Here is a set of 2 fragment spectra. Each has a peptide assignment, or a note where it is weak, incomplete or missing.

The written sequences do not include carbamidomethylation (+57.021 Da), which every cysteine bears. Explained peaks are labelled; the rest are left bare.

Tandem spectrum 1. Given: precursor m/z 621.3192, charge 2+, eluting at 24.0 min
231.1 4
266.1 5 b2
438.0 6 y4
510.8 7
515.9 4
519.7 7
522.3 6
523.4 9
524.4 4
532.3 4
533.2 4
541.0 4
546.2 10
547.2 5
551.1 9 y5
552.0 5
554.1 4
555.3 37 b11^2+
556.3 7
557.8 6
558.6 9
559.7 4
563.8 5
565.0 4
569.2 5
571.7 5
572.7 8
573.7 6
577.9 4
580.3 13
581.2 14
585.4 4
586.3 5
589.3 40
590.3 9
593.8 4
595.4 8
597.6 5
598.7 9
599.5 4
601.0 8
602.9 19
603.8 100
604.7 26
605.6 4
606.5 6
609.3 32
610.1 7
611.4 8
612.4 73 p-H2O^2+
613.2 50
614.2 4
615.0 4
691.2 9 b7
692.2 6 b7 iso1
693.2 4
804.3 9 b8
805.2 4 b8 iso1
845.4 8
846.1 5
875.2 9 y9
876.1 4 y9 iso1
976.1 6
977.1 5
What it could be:
1. KHTGPGILSM[Oxidation]AN (0.50)
2. KHTGPGLLSM[Oxidation]AN (0.50)
Leucine and isoleucine cannot be told apart here.

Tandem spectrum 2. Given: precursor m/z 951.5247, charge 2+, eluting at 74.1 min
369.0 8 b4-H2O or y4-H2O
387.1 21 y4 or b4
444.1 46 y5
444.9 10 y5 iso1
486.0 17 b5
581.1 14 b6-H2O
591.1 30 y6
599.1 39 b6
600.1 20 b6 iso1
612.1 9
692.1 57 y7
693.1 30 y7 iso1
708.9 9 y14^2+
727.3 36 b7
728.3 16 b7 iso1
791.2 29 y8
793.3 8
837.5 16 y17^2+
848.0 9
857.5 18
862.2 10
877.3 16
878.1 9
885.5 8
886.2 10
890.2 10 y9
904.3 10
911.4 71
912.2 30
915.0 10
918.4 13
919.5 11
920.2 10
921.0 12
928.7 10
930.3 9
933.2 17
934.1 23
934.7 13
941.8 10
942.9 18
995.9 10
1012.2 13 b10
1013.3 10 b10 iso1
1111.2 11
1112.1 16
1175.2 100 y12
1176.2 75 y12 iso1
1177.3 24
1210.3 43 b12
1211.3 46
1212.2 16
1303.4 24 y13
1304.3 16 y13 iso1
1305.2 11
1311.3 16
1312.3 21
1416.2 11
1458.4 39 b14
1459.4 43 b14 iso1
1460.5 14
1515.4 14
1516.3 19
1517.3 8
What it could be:
1. VETGVLKPGMVVTFGPTGL (0.50)
2. VETGVIKPGMVVTFGPTGL (0.50)
Leucine and isoleucine cannot be told apart here.

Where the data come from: Digested with trypsin. Fragmentation | CID. Low-resolution MS/MS; allow 0.5 m/z on fragment masses.